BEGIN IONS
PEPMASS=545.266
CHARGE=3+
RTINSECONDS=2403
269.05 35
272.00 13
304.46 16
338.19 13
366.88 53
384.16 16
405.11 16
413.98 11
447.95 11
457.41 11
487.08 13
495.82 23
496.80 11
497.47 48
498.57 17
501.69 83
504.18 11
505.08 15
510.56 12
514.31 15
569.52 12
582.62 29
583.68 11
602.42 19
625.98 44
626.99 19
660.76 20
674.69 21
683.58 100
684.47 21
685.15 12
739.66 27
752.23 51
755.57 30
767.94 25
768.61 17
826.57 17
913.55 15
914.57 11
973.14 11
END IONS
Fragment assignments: {"y2": 272.00, "y4": 497.47, "y6": 755.57, "y7": 826.57, "y7(2+)": 413.98, "y8": 913.55, "y8(2+)": 457.41, "y10(2+)": 582.62, "y11(2+)": 625.98, "y12(2+)": 683.58, "y13(2+)": 752.23, "y13(3+)": 501.69, "b2": 269.05, "b3": 384.16, "b10(2+)": 569.52, "b9-18(2+) or y13-18(3+)": 495.82, "b9(2+) or y9-18(2+)": 505.08, "y4 iso1": 498.57, "y8 iso1": 914.57}
Possible identities:
1. MHDSHLSAEEPKPR (0.99)
Modified residues: none
Theoretical neutral mass: 1632.7678 Da
Backbone bonds with an ion: 9 of 13
Protein match: Amino acid transporter (SLC1A2, A0A3Q1MR13)
Location: 29-42
Species: Bos taurus

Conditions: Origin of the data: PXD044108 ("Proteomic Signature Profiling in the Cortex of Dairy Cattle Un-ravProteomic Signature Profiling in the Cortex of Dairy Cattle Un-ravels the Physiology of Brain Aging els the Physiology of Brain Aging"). Sample species: Bos taurus. Sample conditions: material: brain cortex; health: healthy; treatment: adult (7-12 years). Protease used: trypsin. Acquisition: CID on LTQ Orbitrap. MS2 resolution: low (0.5 m/z tolerance).